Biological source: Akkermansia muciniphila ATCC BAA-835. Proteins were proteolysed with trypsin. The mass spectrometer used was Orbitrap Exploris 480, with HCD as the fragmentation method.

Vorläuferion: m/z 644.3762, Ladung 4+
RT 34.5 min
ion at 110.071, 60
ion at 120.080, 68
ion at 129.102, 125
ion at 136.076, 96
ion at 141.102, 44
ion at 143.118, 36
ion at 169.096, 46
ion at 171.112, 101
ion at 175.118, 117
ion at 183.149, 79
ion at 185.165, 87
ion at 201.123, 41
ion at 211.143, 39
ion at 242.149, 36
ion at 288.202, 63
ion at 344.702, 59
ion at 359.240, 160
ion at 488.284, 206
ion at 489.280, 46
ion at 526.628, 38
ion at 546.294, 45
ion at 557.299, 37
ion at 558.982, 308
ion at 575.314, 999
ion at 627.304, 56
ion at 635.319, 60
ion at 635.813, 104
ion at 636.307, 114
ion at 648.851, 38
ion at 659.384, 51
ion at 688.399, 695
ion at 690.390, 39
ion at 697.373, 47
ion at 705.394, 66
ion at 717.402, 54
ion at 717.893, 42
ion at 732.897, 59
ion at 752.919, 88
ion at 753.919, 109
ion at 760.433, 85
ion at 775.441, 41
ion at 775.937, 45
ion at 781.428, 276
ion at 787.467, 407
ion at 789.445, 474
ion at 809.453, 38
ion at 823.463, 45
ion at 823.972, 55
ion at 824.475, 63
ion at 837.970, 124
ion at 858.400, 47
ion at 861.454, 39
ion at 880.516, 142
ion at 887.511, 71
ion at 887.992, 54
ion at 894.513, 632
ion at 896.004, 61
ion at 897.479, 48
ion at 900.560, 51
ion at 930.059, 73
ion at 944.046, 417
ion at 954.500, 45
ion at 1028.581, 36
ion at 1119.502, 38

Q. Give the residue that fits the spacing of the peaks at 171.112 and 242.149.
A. Spacing 71.037 -> alanine (A), residue mass 71.037.

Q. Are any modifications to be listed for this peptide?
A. Modifications to report: none.

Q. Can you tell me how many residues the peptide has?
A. Length: 23 residues.

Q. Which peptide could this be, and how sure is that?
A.
1) LGAYELLHRKDLPAPIVISEAIR (0.99)

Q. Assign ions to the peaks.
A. 110.071 [Imm-H] | 136.076 [Imm-Y] | 141.102 [internal-PA-CO] | 143.118 [a2] | 169.096 [internal-PA] | 171.112 [b2] | 175.118 [y1] | 183.149 [internal-LP-CO] | 201.123 [internal-IS] | 211.143 [internal-LP] | 242.149 [b3] | 288.202 [y2] | 344.702 [y6²⁺] | 359.240 [y3] | 488.284 [y4] | 526.628 [b14³⁺] | 557.299 [y5-H2O] | 558.982 [b15³⁺] | 575.314 [y5] | 648.851 [b11²⁺] | 688.399 [y6] | 705.394 [b12²⁺] | 753.919 [b13²⁺] | 760.433 [b7] | 787.467 [y7] | 789.445 [b14²⁺] | 837.970 [b15²⁺] | 894.513 [b16²⁺] | 897.479 [b8] | 900.560 [y8] | 944.046 [b17²⁺]

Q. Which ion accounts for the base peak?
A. The peak at m/z 575.314 belongs to y5, i.e. the last 5 residues (SEAIR), charge 1+.

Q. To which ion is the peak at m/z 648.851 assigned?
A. That peak, m/z 648.851, is b11²⁺: the first 11 residues (LGAYELLHRKD), charge 2+.

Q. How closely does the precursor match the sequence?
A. Error in ppm: +2.5 (calculated m/z 644.3746).

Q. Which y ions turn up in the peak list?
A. y1, y2, y3, y4, y5, y6, y7 and y8.